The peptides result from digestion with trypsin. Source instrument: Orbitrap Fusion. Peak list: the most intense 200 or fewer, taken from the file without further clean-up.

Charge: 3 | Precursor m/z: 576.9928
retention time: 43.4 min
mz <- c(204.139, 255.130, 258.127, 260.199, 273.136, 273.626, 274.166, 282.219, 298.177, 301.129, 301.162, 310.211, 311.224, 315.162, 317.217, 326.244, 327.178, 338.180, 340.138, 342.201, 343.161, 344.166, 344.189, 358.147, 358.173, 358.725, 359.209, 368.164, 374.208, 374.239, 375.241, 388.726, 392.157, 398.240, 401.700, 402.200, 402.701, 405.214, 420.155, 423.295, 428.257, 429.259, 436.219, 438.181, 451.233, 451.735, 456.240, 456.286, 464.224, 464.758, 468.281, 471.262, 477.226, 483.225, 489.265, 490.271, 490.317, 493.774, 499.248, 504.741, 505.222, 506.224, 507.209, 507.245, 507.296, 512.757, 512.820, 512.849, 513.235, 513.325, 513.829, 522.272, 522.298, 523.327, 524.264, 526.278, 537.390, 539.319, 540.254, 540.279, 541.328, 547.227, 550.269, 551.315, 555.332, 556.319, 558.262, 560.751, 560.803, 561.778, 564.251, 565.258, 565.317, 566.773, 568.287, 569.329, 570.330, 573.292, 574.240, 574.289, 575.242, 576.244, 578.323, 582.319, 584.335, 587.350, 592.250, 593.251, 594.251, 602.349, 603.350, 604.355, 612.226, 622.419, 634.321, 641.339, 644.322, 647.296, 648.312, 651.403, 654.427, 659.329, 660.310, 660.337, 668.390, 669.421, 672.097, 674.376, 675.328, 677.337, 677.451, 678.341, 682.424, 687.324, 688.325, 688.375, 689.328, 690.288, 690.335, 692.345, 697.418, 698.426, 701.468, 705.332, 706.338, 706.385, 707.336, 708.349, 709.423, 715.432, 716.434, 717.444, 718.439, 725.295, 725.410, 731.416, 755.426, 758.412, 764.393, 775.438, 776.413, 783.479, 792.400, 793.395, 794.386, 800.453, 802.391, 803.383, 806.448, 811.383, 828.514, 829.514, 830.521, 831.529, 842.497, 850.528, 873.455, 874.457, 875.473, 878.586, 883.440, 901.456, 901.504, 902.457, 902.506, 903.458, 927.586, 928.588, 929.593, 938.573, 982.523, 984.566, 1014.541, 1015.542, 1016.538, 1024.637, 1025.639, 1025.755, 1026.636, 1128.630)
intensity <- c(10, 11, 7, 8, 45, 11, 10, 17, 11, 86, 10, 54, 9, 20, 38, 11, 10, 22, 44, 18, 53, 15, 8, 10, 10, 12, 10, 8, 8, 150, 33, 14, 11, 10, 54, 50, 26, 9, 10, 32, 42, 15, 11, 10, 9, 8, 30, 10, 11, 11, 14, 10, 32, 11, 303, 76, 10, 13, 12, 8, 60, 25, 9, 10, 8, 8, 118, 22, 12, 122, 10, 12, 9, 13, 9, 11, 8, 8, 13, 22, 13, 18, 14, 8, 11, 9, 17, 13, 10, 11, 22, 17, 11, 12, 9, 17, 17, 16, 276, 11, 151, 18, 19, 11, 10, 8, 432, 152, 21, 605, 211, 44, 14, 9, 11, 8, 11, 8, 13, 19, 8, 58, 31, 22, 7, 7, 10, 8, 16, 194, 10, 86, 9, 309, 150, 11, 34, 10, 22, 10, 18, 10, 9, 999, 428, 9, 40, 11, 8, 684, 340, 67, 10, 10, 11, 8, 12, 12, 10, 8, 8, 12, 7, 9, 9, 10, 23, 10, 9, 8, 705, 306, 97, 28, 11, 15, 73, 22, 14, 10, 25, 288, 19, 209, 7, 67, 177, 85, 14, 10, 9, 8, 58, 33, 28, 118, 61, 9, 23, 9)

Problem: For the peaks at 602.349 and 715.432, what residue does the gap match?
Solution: Observed 113.083, residue mass 113.084, matched to leucine or isoleucine (L/I).

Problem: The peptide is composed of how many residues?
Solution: It contains 16 residues.

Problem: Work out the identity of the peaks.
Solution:
260.20,y2 +LK
317.22,y3 +G
374.24,y4 +G
489.27,y5 +D
602.35,y6 +I
715.43,y7 +L
828.51,y8 +I
927.59,y9 +V
1024.64,y10 +P
512.82,y10^2+
301.13,b2 +HY
358.15,b3 +G
505.22,b4 +F
592.25,b5 +S
705.33,b6 +L
802.39,b7 +P
401.70,b7^2+
901.46,b8 +V
451.23,b8^2+
1014.54,b9 +I
584.34,y6-18
697.42,y7-18
340.14,b3-18
574.24,b5-18
687.32,b6-18
883.44,b8-18
273.14,a2
477.23,a4
564.25,a5
677.34,a6
873.46,a8
298.18,internal SLP
310.21,internal LPV
326.24,internal VIL
342.20,internal LID
343.16,internal IDGG
405.21,internal GFSL
423.30,internal LPVI
651.40,internal PVILID
344.17,internal IDGG iso1
375.24,y4 iso1
402.20,b7^2+ iso1
402.70,b7^2+ iso2
451.74,b8^2+ iso1
490.27,y5 iso1
506.22,b4 iso1
513.33,y10^2+ iso1
513.83,y10^2+ iso2
565.26,a5 iso1
575.24,b5-18 iso1
576.24,b5-18 iso2
593.25,b5 iso1
594.25,b5 iso2
603.35,y6 iso1
604.36,y6 iso2
678.34,a6 iso1
688.33,b6-18 iso1
689.33,b6-18 iso2
690.34,b6-18 iso3
698.43,y7-18 iso1
706.34,b6 iso1
707.34,b6 iso2
716.43,y7 iso1
829.51,y8 iso1
830.52,y8 iso2
831.53,y8 iso3
874.46,a8 iso1
902.46,b8 iso1
903.46,b8 iso2
928.59,y9 iso1
929.59,y9 iso2
1015.54,b9 iso1
1016.54,b9 iso2
1025.64,y10 iso1
1026.64,y10 iso2

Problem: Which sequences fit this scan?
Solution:
* HYGFSLPVILIDGGLK | almost certain